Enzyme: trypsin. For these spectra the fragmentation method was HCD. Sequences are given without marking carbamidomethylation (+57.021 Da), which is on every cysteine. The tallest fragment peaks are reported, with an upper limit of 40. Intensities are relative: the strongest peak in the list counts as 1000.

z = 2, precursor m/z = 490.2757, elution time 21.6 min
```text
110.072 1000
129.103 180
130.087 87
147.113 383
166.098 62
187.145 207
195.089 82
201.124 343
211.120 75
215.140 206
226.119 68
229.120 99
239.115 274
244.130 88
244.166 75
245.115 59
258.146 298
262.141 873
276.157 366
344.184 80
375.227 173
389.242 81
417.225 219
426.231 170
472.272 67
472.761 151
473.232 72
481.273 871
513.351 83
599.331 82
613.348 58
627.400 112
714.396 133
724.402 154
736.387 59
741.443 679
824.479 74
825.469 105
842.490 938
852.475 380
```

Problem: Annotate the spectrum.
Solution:
ion	m/z
y1 +K	147.11
y2 +P	244.17
y4 +LR	513.35
y5 +N	627.40
y6 +N	741.44
y7 +T	842.49
b2 +HT	239.12
b6	736.39
b7(2+) +P	417.23
y1-18	129.10
y1-17	130.09
y6-17	724.40
y7-18	824.48
y7-17	825.47
a2	211.12
precursor-18(2+)	481.27
immonium H	110.07

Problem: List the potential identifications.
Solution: HTNNLRPK
Match probability: 99%